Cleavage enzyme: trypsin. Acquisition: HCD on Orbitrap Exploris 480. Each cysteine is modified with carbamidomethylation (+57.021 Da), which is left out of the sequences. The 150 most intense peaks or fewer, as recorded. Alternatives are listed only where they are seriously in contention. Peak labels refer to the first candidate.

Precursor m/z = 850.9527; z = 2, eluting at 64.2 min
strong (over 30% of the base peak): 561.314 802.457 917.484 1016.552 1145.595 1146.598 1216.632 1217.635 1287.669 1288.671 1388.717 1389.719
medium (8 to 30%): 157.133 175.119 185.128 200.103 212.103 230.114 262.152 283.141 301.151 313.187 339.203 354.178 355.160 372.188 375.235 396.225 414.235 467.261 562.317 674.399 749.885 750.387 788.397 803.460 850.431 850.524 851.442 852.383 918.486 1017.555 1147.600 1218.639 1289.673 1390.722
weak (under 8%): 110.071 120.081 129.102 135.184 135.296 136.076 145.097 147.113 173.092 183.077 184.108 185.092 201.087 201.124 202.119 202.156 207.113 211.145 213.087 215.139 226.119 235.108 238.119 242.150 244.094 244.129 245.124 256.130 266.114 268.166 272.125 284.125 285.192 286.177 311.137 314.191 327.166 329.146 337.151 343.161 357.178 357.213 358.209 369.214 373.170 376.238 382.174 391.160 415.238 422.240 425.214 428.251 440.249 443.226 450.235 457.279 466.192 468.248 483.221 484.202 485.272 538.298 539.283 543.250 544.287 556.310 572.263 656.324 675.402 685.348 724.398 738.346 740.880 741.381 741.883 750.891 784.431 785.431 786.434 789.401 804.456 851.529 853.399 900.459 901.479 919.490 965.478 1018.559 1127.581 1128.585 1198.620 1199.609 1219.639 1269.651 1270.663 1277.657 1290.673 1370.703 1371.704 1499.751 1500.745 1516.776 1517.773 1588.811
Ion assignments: 145.097 -> internal TA-CO, 157.133 -> a_2, 173.092 -> internal TA, 175.119 -> y_1, 183.077 -> internal AE-H2O, 185.128 -> b_2, 200.103 -> internal AQ, 201.087 -> internal AE, 201.124 -> internal LS, 202.119 -> internal QT-CO, 212.103 -> internal QT-H2O, 226.119 -> internal TAA-H2O, 230.114 -> internal QT, 242.150 -> internal QI, 244.094 -> internal DQ, 244.129 -> internal TAA, 245.124 -> y_2-NH3, 262.152 -> y_2, 272.125 -> internal AAE, 283.141 -> internal AQT-H2O, 285.192 -> a_3, 301.151 -> internal AQT, 313.187 -> b_3, 314.191 -> b_3 iso1, 343.161 -> internal VDQ, 357.178 -> internal DQI, 358.209 -> y_3-NH3, 372.188 -> internal AQTA, 373.170 -> internal TAAE, 375.235 -> y_3, 376.238 -> y_3 iso1, 396.225 -> b_4-H2O, 414.235 -> b_4, 415.238 -> b_4 iso1, 457.279 -> a_5, 467.261 -> b_5-H2O, 468.248 -> b_5-NH3, 485.272 -> b_5, 538.298 -> b_6-H2O, 539.283 -> b_6-NH3, 544.287 -> y_4-NH3, 556.310 -> b_6, 561.314 -> y_4, 562.317 -> y_4 iso1, 674.399 -> y_5, 675.402 -> y_5 iso1, 685.348 -> b_7, 749.885 -> y_13-H2O++, 750.387 -> y_13-H2O++ iso1, 750.891 -> y_13-H2O++ iso2, 785.431 -> y_6-NH3, 786.434 -> y_6-NH3 iso1, 802.457 -> y_6, 803.460 -> y_6 iso1, 804.456 -> y_6 iso2, 900.459 -> y_7-NH3, 917.484 -> y_7, 918.486 -> y_7 iso1, 919.490 -> y_7 iso2, 1016.552 -> y_8, 1017.555 -> y_8 iso1, 1018.559 -> y_8 iso2, 1127.581 -> y_9-H2O, 1128.585 -> y_9-H2O iso1, 1145.595 -> y_9, 1146.598 -> y_9 iso1, 1147.600 -> y_9 iso2, 1198.620 -> y_10-H2O, 1199.609 -> y_10-NH3, 1216.632 -> y_10, 1217.635 -> y_10 iso1, 1218.639 -> y_10 iso2, 1219.639 -> y_10 iso3, 1269.651 -> y_11-H2O, 1270.663 -> y_11-H2O iso1, 1287.669 -> y_11, 1288.671 -> y_11 iso1, 1289.673 -> y_11 iso2, 1290.673 -> y_11 iso3, 1370.703 -> y_12-H2O, 1371.704 -> y_12-H2O iso1, 1388.717 -> y_12, 1389.719 -> y_12 iso1, 1390.722 -> y_12 iso2, 1499.751 -> y_13-NH3, 1500.745 -> y_13-NH3 iso1, 1516.776 -> y_13, 1517.773 -> y_13 iso1
Peptide call: IAQTAAEVDQIWLSR
Estimated probability: 99%
Not ruled out: none
Modifications: none | Theoretical neutral mass: 1699.8893 Da | Matched intensity: 79% | Bonds covered: 13 of 14 | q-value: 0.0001 | Precursor neutral mass: 1699.891 Da | Stretches of unproven order: I1-A2